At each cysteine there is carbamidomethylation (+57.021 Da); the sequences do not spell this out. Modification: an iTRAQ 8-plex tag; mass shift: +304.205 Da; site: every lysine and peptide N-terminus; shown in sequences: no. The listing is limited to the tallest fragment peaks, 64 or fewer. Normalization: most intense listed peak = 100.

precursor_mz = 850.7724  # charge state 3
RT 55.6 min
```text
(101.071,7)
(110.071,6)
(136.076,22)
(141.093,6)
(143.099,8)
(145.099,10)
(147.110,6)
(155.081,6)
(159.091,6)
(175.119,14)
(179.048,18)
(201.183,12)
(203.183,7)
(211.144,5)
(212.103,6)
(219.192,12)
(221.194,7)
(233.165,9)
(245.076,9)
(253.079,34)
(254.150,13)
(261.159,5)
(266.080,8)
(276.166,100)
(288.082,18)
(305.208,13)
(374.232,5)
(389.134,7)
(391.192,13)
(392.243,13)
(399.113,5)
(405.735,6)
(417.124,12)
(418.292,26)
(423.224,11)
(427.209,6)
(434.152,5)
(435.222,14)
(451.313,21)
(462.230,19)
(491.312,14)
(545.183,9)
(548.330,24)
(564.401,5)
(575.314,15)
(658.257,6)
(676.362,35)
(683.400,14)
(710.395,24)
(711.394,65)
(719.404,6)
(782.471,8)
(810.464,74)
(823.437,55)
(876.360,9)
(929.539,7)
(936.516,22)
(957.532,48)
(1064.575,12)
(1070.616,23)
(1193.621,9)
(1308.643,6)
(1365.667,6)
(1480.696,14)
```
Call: SVGYVFLN(deam)GDEQLFTLADTR
Confidence: 95%
PTMs: deamidation on N8
Formula: C108[13C]7H176N27[15N]O37
Mass error: -0.1 ppm
Matched intensity: 67%
Bonds covered: 19 of 19
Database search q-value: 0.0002
Precursor neutral mass: 2549.295 Da
Matched peaks:
y2 276.17
b5 810.46
b4 711.39
y7 823.44
b6 957.53
y6 676.36
b3 548.33
b7 1070.62
immonium Y 136.08
y8 936.52
y4 462.23
internal N(deam)GD 288.08
y5 575.31
y13 1480.70
y1 175.12
b2 491.31
a4 683.40
b1 392.24
y3 391.19
internal N(deam)GDE 417.12
y9 1064.58
internal DE 245.08
y10 1193.62
internal FL-28 233.17
a5 782.47
a6 929.54
immonium Q 101.07
y11 1308.64
y12 1365.67
internal FL 261.16

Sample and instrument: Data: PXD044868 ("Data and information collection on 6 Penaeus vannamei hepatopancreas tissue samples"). The sample originates from Penaeus vannamei. The sample: material: hepatopancreas; treatment: white spot syndrome virus infection; time: 12 h post infection. Digestion of the proteins employed trypsin. MS/MS acquired on Q Exactive HF.